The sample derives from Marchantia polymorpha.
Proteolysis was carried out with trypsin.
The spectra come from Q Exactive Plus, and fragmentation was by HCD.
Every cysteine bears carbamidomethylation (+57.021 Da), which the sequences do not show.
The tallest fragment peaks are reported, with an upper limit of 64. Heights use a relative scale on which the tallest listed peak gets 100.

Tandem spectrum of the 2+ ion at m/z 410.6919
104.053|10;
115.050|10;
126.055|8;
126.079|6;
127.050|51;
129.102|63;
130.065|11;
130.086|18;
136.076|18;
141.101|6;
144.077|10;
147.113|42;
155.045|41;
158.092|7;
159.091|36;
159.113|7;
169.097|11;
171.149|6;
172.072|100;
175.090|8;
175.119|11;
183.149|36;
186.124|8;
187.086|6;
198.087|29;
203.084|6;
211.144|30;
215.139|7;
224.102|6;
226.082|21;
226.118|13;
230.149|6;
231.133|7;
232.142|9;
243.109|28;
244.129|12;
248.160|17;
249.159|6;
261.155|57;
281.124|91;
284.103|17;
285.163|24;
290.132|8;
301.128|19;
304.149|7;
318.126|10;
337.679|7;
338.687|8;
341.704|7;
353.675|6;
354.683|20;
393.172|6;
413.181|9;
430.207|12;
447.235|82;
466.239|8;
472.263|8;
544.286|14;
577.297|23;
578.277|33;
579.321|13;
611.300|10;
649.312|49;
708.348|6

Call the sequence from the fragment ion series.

The precursor is at m/z 410.6919, its charge is 2+, and its neutral mass is 819.369 Da.

Beginning at water plus a proton (19.018), read the y ions from the C-terminus:
y1 147.113: +128.095 = K
y2 261.155: +114.042 = N
y3 447.235: +186.080 = W
y4 578.277: +131.042 = M
y5 649.312: +71.035 = A
From the end of the y ladder to the whole peptide (MH+): 171.06 = a gap consistent with G + N

Series: b; read from: N-terminus; start: a proton (1.007):
b2 172.072: +171.065 = a gap consistent with G + N
b3 243.109: +71.037 = A

Reading, N- to C-terminus: [gap 171.065]AMWNK (unresolved stretches are given as masses).

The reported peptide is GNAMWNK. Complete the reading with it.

GN weighs 171.064, for the gap of 171.065.
Its calculated mass is 819.370 Da, and the precursor gives 819.369.

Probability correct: 99%
Annotated peaks: 104.053 [imm(M)]; 129.102 [y1-H2O]; 130.086 [y1-NH3]; 144.077 [a2]; 147.113 [y1]; 155.045 [b2-NH3]; 159.091 [imm(W)]; 172.072 [b2]; 175.090 [int AM-CO]; 203.084 [int AM]; 226.082 [b3-NH3]; 243.109 [b3]; 244.129 [y2-NH3]; 261.155 [y2]; 290.132 [int MW-CO]; 301.128 [int WN]; 318.126 [int MW]; 430.207 [y3-NH3]; 447.235 [y3]; 578.277 [y4]; 649.312 [y5]